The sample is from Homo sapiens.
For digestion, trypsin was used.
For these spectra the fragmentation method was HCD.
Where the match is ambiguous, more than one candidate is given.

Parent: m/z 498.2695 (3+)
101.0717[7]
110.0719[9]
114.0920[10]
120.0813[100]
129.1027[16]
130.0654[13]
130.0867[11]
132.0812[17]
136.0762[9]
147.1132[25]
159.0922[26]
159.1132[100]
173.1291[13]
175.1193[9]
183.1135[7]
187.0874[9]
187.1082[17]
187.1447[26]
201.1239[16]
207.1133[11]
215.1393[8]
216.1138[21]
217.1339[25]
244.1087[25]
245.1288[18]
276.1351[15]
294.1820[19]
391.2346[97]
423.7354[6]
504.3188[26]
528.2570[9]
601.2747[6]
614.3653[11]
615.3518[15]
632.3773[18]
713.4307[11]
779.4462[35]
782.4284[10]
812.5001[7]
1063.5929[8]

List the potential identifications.
1. SVGWGNIFQLPFK (prob. 99%)

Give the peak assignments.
[(101.0717, "imm(Q)"), (120.0813, "imm(F)"), (129.1027, "y1-H2O"), (130.0867, "y1-NH3"), (147.1132, "y1"), (159.0922, "imm(W)"), (159.1132, "a2"), (187.1082, "b2"), (216.1138, "internal GW-CO"), (217.1339, "internal PF-CO"), (244.1087, "internal GW"), (245.1288, "internal PF"), (276.1351, "internal FQ"), (294.1820, "y2"), (391.2346, "y3"), (504.3188, "y4"), (601.2747, "b6"), (615.3518, "y5-NH3"), (632.3773, "y5"), (779.4462, "y6"), (1063.5929, "y9")]

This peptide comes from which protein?
Protein unc-93 homolog B1 (UNC93B1, Q9H1C4), residues 321 to 333.